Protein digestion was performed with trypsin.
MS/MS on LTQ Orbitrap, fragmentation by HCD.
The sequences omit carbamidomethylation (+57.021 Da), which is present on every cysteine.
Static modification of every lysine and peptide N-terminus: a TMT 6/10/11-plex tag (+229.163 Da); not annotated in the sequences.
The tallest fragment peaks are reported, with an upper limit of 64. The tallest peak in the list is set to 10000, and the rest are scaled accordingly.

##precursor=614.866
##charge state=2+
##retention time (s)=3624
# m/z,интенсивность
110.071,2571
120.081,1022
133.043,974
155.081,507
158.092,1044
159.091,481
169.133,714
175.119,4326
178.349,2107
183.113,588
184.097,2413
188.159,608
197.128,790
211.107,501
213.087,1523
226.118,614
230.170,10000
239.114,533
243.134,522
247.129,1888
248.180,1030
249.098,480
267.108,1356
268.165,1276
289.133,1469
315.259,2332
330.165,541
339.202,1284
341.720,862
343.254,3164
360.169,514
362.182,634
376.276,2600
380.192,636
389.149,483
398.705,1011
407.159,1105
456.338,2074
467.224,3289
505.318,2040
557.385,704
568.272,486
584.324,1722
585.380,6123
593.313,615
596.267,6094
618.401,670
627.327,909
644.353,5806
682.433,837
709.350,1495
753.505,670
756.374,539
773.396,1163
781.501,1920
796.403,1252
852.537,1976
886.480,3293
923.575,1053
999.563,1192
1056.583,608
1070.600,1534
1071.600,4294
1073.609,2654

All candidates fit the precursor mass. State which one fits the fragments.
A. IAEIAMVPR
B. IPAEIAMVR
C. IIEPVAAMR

Result: C, IIEPVAAMR. Matched b and y fragment ions: 3 for A, 3 for B and 11 for C.

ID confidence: 99%
Peak annotations: {"230.17": "intact tag", "585.38": "b3", "644.35": "y6", "175.12": "y1", "886.48": "y8", "343.25": "b1", "315.26": "a1", "456.34": "b2", "852.54": "b6", "781.50": "b5", "289.13": "y2-NH3", "339.20": "internal PVAA", "268.17": "internal PVA", "773.40": "y7", "923.58": "b7", "158.09": "y1-NH3", "627.33": "y6-NH3", "682.43": "b4", "557.39": "a3", "753.51": "a5", "756.37": "y7-NH3", "360.17": "y3-NH3"}